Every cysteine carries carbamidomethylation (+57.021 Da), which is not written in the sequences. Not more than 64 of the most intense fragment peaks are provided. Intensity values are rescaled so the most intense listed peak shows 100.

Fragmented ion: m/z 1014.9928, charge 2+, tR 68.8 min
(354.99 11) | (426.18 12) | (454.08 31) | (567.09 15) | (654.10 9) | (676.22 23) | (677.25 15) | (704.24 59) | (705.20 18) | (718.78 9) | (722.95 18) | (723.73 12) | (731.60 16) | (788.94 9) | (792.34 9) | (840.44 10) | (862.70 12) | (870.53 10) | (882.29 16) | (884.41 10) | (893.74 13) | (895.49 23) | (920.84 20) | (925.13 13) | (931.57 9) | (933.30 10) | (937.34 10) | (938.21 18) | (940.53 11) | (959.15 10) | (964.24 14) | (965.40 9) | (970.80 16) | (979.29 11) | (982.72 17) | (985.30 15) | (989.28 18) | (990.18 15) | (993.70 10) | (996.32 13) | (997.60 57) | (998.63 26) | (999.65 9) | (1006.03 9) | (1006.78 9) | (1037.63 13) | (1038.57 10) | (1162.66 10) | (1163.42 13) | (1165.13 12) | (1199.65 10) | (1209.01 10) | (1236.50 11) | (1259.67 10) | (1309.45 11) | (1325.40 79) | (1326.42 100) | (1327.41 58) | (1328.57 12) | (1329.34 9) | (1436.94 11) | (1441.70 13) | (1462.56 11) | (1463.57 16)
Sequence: [Gln->pyro-Glu]-QGWVLHPYQAYNNWAAK
Confidence: confident, 99%
Other candidates: none in contention
Molecular formula: C97H129N25O24 | Error: +3.4 ppm | Share of listed intensity explained: 42% | Cleavages seen: 8 of 16 | Observed mass: 2027.971 Da | Residues the ladder does not order: Q1-W3, P7-Y8, N12-K17
Annotation: 1326.42 = b11 | 1325.40 = y11 | 704.24 = b6 | 1327.41 = b11 isotope | 454.08 = b4 | 676.22 = a6 | 705.20 = b6 isotope | 567.09 = b5 | 964.24 = b8 | 1163.42 = b10 | 354.99 = b3 | 1309.45 = b11-NH3 | 1462.56 = y12 | 937.34 = y8 | 1006.03 = parent-H2O++ | 965.40 = b8 isotope

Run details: Proteins were cut into peptides with trypsin. MS/MS fragmentation: CID. Fragment masses are of low resolution, good to about 0.5 m/z.